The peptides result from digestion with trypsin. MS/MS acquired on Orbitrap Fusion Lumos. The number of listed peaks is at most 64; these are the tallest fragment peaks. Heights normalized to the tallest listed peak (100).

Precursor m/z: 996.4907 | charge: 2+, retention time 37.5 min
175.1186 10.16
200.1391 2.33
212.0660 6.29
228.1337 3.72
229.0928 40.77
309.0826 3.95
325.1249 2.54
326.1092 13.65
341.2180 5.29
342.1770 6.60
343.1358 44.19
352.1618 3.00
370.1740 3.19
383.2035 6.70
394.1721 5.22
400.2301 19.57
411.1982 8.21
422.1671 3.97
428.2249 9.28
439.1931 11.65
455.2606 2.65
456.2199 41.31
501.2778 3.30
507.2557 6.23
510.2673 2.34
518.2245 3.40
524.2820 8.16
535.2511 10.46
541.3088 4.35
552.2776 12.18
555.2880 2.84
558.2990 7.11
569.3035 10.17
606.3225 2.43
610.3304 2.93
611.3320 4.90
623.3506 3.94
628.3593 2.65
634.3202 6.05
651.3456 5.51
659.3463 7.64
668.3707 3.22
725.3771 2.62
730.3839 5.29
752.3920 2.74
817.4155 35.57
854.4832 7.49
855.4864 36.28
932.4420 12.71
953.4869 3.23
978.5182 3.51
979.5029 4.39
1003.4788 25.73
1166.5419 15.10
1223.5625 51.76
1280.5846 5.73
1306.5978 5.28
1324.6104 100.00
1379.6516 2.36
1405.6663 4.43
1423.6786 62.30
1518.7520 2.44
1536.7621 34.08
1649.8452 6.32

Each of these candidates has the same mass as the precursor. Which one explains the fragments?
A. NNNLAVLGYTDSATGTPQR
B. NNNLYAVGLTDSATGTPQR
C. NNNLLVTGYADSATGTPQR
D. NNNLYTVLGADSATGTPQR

Result: C, NNNLLVTGYADSATGTPQR. b and y ion matches: 13 for A, 13 for B, 20 for C and 14 for D.

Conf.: 99%
Fragment ions: y1 (175.1186); NL-CO internal (200.1391); b2-NH3 (212.0660); NL internal (228.1337); b2 (229.0928); b3-H2O (325.1249); b3-NH3 (326.1092); NLL internal (341.2180); NNL internal (342.1770); b3 (343.1358); y3-NH3 (383.2035); y3 (400.2301); a4 (428.2249); b4-NH3 (439.1931); NNLL internal (455.2606); b4 (456.2199); y4 (501.2778); a5 (541.3088); b5-NH3 (552.2776); y5 (558.2990); b5 (569.3035); b6-NH3 (651.3456); y6 (659.3463); b6 (668.3707); y7 (730.3839); b7-NH3 (752.3920); y8 (817.4155); y9 (932.4420); y10 (1003.4788); y11 (1166.5419); y12 (1223.5625); y13-H2O (1306.5978); y13 (1324.6104); y14-H2O (1405.6663); y14 (1423.6786); y15-H2O (1518.7520); y15 (1536.7621); y16 (1649.8452)